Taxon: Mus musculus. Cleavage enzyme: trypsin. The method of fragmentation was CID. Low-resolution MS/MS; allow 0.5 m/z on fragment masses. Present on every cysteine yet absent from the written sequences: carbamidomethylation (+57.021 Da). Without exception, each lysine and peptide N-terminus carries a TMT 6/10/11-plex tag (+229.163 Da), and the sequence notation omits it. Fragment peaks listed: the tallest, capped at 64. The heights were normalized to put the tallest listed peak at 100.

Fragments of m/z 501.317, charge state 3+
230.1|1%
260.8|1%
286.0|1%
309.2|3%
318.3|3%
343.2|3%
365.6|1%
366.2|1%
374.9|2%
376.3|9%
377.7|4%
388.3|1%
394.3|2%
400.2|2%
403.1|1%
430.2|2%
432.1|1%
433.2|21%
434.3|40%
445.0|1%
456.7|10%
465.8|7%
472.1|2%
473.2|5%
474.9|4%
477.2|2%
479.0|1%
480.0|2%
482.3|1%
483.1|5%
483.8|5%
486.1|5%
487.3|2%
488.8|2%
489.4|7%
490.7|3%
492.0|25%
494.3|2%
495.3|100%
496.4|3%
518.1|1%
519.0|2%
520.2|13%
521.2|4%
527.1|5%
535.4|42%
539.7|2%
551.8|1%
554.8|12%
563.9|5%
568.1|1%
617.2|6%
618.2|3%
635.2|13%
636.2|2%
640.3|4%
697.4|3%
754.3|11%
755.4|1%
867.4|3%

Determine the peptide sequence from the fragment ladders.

Neutral mass 1500.929 Da (precursor m/z 501.317, 3+).

y ladder, starting at 19.018 for water plus a proton, read from the C-terminus:
y1 376.3: +357.3 = K(+229.16)
y2 433.2: +56.9 = G
y3 520.2: +87.0 = S
y4 635.2: +115.0 = D
Mass difference, last y ion to MH+: 866.7 = unidentified residues

In the b series, reading runs from the N-terminus and begins at a proton (1.007):
b1 343.2: +342.2 = L/I with the terminal +229.16
b ion 640.3: +297.1 = a gap that could be C(+57.02) + H
b ion 697.4: +57.1 = G
b ion 754.3: +56.9 = G
b ion 867.4: +113.1 = L/I

These singly charged ions give only part of the sequence: L<297.1>GGLDSGK. L stands for leucine or isoleucine, which have the same mass.

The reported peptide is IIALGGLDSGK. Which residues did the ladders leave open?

297.1 Da is IAL, whose residues add up to 297.205.
Calculated mass 1500.928 Da; observed 1500.929 Da.

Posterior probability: 0.99
Labelled peaks: 495.3 prec-H2O^3, 535.4 b9^2, 434.3 b7^2, 492.0 b8^2, 433.2 y2, 635.2 y4, 520.2 y3, 554.8 b10-H2O^2, 754.3 b6, 376.3 y1, 617.2 y4-H2O, 563.9 b10^2, 640.3 b4, 377.7 b6^2, 521.2 y3 M+1, 318.3 y4^2, 697.4 b5, 343.2 b1, 867.4 b7, 636.2 y4 M+1, 755.4 b6 M+1